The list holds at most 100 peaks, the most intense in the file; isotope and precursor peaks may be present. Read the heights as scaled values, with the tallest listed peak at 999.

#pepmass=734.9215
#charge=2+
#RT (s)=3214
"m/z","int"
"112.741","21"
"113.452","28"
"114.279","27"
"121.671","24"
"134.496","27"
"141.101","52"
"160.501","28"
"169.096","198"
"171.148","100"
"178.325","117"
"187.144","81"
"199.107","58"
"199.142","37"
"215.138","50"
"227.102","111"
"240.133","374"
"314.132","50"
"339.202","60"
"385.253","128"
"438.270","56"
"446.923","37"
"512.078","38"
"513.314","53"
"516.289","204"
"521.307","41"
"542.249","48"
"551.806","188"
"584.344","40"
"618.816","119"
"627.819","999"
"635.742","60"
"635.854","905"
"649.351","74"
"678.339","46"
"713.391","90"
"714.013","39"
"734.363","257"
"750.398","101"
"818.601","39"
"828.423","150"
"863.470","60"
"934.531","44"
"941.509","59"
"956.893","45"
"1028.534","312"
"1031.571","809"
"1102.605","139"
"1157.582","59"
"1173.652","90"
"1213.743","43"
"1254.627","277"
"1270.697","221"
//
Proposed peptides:
1. VVPAAPALTAASSVSK [very high]
PTMs: none | Theoretical neutral mass: 1467.8297 Da | Bond coverage: 6 of 15 | Measured neutral mass: 1467.828 Da
Interpreted peaks:
y7+: 649.351
y8+: 750.398
y11+: 1031.571
y11++: 516.289
y12+: 1102.605
y12++: 551.806
y13+: 1173.652
y14+: 1270.697
y14++: 635.854
b2+: 199.142
b5+: 438.270
a2+: 171.148
PA-CO internal: 141.101
PA internal: 169.096
PAA internal: 240.133
VPAA internal: 339.202
PAAPAL internal: 521.307
Looks chimeric with: LTPESLDEAQPLR, 2+, precursor 734.89. Ions: b2+ 215.138, y3+ 385.253, y4+ 513.314, y6+ 713.391, y7+ 828.423, y8+ 941.509, y9+ 1028.534, y10+ 1157.582, y11+ 1254.627

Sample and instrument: Species in the dataset: Yarrowia lipolytica and Rhodotorula toruloides. Sample details: strain: IFO0880; material: cells; method: label-free data-dependent acquisition, Orbitrap Fusion Lumos. enzyme=trypsin. The method of fragmentation was HCD.